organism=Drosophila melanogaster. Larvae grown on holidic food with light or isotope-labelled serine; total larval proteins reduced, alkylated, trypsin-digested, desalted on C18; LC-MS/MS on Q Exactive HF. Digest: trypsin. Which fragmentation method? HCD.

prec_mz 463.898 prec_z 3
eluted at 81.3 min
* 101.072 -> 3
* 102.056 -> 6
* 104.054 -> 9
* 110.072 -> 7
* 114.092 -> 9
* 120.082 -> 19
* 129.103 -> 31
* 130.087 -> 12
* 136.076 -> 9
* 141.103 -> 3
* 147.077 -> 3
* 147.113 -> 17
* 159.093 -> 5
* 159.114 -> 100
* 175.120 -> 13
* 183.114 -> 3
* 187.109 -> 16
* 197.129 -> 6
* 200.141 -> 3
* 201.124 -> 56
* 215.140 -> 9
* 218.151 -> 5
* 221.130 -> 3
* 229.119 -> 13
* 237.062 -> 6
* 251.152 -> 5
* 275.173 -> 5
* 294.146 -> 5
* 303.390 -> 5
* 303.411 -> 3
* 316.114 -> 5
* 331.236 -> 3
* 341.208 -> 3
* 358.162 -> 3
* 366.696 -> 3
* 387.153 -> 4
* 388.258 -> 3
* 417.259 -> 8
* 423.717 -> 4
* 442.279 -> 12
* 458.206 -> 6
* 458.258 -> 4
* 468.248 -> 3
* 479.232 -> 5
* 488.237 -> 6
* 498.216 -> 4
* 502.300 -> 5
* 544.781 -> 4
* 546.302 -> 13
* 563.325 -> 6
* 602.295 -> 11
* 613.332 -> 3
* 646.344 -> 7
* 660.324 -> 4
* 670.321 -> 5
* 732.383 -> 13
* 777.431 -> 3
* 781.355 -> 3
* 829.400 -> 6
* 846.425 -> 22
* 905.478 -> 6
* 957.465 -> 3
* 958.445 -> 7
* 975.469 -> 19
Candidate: SVDIENWENKR, probability 99%
Modified residues: none | Calculated monoisotopic mass: 1388.6684 Da | Explained intensity: 55% | Bond coverage: 8 of 10 | Precursor neutral mass: 1388.672 Da
Explained peaks: y1+ (175.12) | y3+ (417.26) | y4+ (546.30) | y5+ (732.38) | y5++ (366.70) | y6+ (846.43) | y6++ (423.72) | y7+ (975.47) | y7++ (488.24) | y8++ (544.78) | y9++ (602.30) | b2+ (187.11) | y6-NH3+ (829.40) | y7-H2O+ (957.47) | y7-NH3+ (958.45) | y7-H2O++ (479.23) | a2+ (159.11) | int. DI-CO (201.12) | int. DI (229.12) | int. DIE (358.16) | Imm-E (102.06) | Imm-W (159.09)